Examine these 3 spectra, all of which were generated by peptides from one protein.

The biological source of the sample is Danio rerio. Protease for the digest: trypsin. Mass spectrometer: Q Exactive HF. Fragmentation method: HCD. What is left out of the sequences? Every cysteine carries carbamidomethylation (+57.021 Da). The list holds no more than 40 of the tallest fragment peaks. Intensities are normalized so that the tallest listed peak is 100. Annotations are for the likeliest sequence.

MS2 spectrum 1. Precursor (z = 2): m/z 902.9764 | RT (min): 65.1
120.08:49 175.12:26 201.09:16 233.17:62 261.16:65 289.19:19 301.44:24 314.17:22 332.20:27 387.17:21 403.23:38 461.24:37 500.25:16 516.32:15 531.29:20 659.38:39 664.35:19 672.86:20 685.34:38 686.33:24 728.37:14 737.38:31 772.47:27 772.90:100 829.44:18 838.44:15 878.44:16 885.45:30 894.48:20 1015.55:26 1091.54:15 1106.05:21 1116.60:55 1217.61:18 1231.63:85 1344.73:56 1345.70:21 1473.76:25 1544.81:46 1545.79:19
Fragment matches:
imm. F 120.08
y1 175.12
internal AE 201.09
a2 233.17
b2 261.16
internal LAE 314.17
b3 332.20
b4 461.24
y4 531.29
y5 659.38
y11-NH3++ 664.35
y11++ 672.86
y12-H2O++ 728.37
y12++ 737.38
y6 772.47
y13++ 772.90
y14++ 829.44
y8 1015.55
y9 1116.60
y10 1231.63
y11 1344.73
y12 1473.76
y13 1544.81
Peptide call: FLAELDTNEIKENLR [0.99]

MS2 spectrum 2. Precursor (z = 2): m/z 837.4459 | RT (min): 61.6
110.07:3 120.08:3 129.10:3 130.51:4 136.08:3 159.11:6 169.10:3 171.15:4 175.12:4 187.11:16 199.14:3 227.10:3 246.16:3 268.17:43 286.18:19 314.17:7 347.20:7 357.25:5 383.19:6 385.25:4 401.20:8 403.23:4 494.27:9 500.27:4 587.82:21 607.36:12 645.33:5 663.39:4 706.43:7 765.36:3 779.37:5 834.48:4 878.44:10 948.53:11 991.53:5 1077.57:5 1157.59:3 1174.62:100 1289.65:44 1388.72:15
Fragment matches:
imm. F 120.08
a2 159.11
b2-H2O 169.10
internal VV-CO 171.15
y1 175.12
b2 187.11
internal VV 199.14
internal PE 227.10
y2 246.16
b3-H2O 268.17
b3 286.18
internal VVD 314.17
y3 347.20
a4 357.25
b4 385.25
internal SVVD 401.20
y4 494.27
b5 500.27
y10++ 587.82
y5 607.36
y11++ 645.33
y6 706.43
y7 834.48
y8 948.53
y9 1077.57
y10-NH3 1157.59
y10 1174.62
y11 1289.65
y12 1388.72
Peptide call: VSVVDPENQVLFTAR [0.99]

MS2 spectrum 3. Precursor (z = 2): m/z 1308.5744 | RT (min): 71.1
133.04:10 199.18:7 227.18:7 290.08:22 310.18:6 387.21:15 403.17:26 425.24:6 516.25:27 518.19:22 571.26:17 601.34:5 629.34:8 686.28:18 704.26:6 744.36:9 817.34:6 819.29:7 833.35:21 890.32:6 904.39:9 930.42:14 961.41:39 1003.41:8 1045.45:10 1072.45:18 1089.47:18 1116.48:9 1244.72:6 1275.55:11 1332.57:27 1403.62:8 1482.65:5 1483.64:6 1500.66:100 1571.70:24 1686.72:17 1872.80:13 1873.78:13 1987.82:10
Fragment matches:
imm. C(cam) 133.04
a2 199.18
b2 227.18
internal CE 290.08
y2 310.18
b3 387.21
internal ICE 403.17
b4 516.25
internal CELD 518.19
y4 571.26
b5 629.34
y5 686.28
b6 744.36
y6 833.35
y7 904.39
b8 930.42
y8 961.41
b9 1045.45
y9-NH3 1072.45
y9 1089.47
b10 1116.48
y10 1275.55
y11 1332.57
y12 1403.62
y13-H2O 1482.65
y13-NH3 1483.64
y13 1500.66
y14 1571.70
y15 1686.72
y17 1872.80
y18 1987.82
Peptide call: LICELDGEDAPAGWQGAFDCTYK [0.99]

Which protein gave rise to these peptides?
Aminopeptidase NAALADL1 (naaladl1, A2BGQ8).

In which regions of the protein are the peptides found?
FLAELDTNEIKENLR (52-66), VSVVDPENQVLFTAR (121-135), LICELDGEDAPAGWQGAFDCTYK (297-319).

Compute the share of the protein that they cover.
covered=53; length=740 residues; coverage=7%